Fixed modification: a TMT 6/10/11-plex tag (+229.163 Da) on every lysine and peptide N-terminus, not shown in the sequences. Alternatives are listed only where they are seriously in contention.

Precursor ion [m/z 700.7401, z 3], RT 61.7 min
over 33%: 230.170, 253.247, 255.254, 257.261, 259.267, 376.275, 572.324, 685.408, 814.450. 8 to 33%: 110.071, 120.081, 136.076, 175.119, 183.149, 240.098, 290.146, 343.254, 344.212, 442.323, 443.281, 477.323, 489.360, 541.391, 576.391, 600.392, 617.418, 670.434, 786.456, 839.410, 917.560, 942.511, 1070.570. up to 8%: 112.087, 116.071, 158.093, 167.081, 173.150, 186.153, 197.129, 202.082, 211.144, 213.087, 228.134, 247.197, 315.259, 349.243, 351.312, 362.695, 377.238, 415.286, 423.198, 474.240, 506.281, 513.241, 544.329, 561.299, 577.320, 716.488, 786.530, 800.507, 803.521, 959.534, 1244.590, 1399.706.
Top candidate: NVELEQQLNSVQLK - 99%
Modified residues: only the fixed ones
Calculated mass: 2099.1992 Da
Error: -0.4 ppm
Share of listed intensity explained: 42%
Bonds covered: 13 of 13
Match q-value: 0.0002
From protein: Uncharacterized protein (KIW84_074098, A0A9D4VSV0)
Position in protein: 506-519
Protein's organism: Pisum sativum
Annotation: 376.275 = y(1), 489.360 = y(2), 617.418 = y(3), 716.488 = y(4), 803.521 = y(5), 917.560 = y(6), 344.212 = b(1), 443.281 = b(2), 572.324 = b(3), 685.408 = b(4), 814.450 = b(5), 942.511 = b(6), 1070.570 = b(7), 600.392 = y(3)-NH3, 415.286 = a(2), 544.329 = a(3), 786.456 = a(5), 230.170 = tag ion

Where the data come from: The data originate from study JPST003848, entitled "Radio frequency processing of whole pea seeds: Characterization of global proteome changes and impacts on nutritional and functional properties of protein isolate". Derived from Lathyrus oleraceus subsp. oleraceus. The sample: material: seed protein isolate. Cleaved with trypsin. What were the spectra measured on? Q Exactive.